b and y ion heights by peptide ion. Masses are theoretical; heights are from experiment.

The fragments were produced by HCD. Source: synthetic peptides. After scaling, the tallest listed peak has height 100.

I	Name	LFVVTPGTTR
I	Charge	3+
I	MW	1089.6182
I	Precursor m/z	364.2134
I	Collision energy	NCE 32
# Ion m/z,norm. int.,Annotation
261.160,100.0,b2+
531.289,57.0,y5+
175.119,51.0,y1+
360.228,41.0,b3+
434.236,30.0,y4+
266.148,26.0,y5++
632.336,17.0,y6+
731.405,5.0,y7+
//

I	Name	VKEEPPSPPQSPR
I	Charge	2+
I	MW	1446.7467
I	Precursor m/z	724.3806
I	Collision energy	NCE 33
# Ion m/z,norm. int.,Annotation
962.505,100.0,y9+
481.756,66.0,y9++
865.453,23.0,y8+
681.368,22.0,y6+
1220.591,21.0,y11+
486.256,18.0,b4+
228.171,17.0,b2+
357.213,12.0,b3+
674.846,12.0,y12++
1091.548,11.0,y10+
341.188,7.0,y6++
433.230,5.0,y8++
767.393,5.0,b7+
768.400,5.0,y7+
584.315,4.0,y5+
272.172,3.0,y2+
359.204,3.0,y3+
487.262,3.0,y4+
583.309,3.0,b5+
//

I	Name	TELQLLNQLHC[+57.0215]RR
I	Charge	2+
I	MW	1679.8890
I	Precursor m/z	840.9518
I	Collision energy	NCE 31
# Ion m/z,norm. int.,Annotation
725.907,100.0,y11++
175.119,53.0,y1+
231.098,43.0,b2+
472.240,23.0,b4+
344.182,20.0,b3+
585.324,18.0,b5+
1506.785,14.0,b12+
669.365,8.0,y10++
940.510,8.0,b8+
491.251,7.0,y3+
548.793,7.0,y8++
605.335,7.0,y9++
698.408,7.0,b6+
790.428,7.0,y12++
628.310,6.0,y4+
741.394,6.0,y5+
812.451,6.0,b7+
983.495,6.0,y7+
435.230,5.0,y6++
1190.653,5.0,b10+
492.251,4.0,y7++
869.452,4.0,y6+
1053.594,4.0,b9+
331.220,3.0,y2+
1096.579,3.0,y8+
//

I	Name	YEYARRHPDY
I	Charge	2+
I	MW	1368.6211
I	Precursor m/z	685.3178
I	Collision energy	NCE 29
# Ion m/z,norm. int.,Annotation
594.781,100.0,b9++
603.786,79.0,y9++
539.265,22.0,y8++
488.741,10.0,b7++
394.161,9.0,y3+
531.220,4.0,y4+
839.416,4.0,b6+
293.113,3.0,b2+
457.733,3.0,y7++
683.315,2.0,b5+
687.321,2.0,y5+
//

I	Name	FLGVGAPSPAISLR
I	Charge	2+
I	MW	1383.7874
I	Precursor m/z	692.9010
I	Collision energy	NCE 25
# Ion m/z,norm. int.,Annotation
840.494,100.0,y8+
968.552,60.0,y10+
318.181,20.0,b3+
1124.642,18.0,y12+
545.308,17.0,b6+
261.160,13.0,b2+
911.531,11.0,y9+
417.250,10.0,b4+
420.751,7.0,y8++
562.825,6.0,y12++
656.409,5.0,y6+
375.235,4.0,y3+
1067.621,4.0,y11+
474.271,3.0,b5+
534.314,3.0,y11++
619.367,2.0,y13++
743.441,2.0,y7+
372.224,1.0,y7++
//

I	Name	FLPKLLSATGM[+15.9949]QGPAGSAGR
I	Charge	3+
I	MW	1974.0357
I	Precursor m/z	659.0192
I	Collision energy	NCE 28
# Ion m/z,norm. int.,Annotation
615.321,100.0,y7+
672.342,87.0,y8+
447.231,38.0,y5+
800.401,33.0,y9+
857.949,32.0,y18++
308.164,27.0,y7++
261.160,23.0,b2+
518.268,14.0,y6+
680.868,14.0,b13++
712.476,14.0,b6+
336.675,11.0,y8++
1028.614,11.0,b10+
390.210,9.0,y4+
474.222,9.0,y10++
1004.458,8.0,y11+
303.178,7.0,y3+
971.592,7.0,b9+
232.140,6.0,y2+
502.733,6.0,y11++
1175.649,6.0,b11+
553.256,5.0,y12++
599.392,5.0,b5+
870.545,5.0,b8+
400.704,3.0,y9++
947.436,3.0,y10+
1360.729,3.0,b13+
175.119,2.0,y1+
514.811,2.0,b10++
588.328,2.0,b11++
652.358,2.0,b12++
//

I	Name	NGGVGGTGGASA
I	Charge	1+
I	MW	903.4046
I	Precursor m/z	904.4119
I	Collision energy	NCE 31
# Ion m/z,norm. int.,Annotation
577.258,100.0,y8+
328.162,46.8,b4+
520.236,37.7,y7+
463.215,36.4,y6+
728.332,35.1,b10+
600.274,27.3,b8+
229.093,24.7,b3+
815.364,24.7,b11+
543.252,23.4,b7+
385.183,22.1,b5+
676.326,19.5,y9+
657.295,18.2,b9+
//

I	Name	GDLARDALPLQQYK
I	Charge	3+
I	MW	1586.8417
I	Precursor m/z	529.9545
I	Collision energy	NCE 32
# Ion m/z,norm. int.,Annotation
776.430,100.0,y6+
699.342,90.0,b7+
388.719,85.0,y6++
812.426,54.0,b8+
679.377,31.0,y5+
566.293,25.0,y4+
628.305,20.0,b6+
438.235,10.0,y3+
350.175,9.0,b7++
310.176,8.0,y2+
147.113,7.0,y1+
651.862,7.0,y11++
708.404,7.0,y12++
513.278,5.0,b5+
173.056,4.0,b2+
286.140,3.0,b3+
406.717,3.0,b8++
455.243,3.0,b9++
//

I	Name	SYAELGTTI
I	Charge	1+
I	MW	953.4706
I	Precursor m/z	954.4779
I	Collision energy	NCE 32
# Ion m/z,norm. int.,Annotation
451.182,100.0,b4+
322.140,87.0,b3+
251.103,76.0,b2+
233.150,24.0,y2+
564.266,19.0,b5+
504.303,11.0,y5+
621.288,10.0,b6+
722.336,5.0,b7+
334.197,4.0,y3+
391.219,3.0,y4+
//

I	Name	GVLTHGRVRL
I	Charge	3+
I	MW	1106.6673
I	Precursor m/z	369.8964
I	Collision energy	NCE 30
# Ion m/z,norm. int.,Annotation
476.296,100.0,y8++
419.754,91.0,y7++
369.230,12.0,y6++
410.743,7.0,b8++
157.097,6.0,b2+
300.701,2.0,y5++
132.102,1.0,y1+
600.394,1.0,y5+
//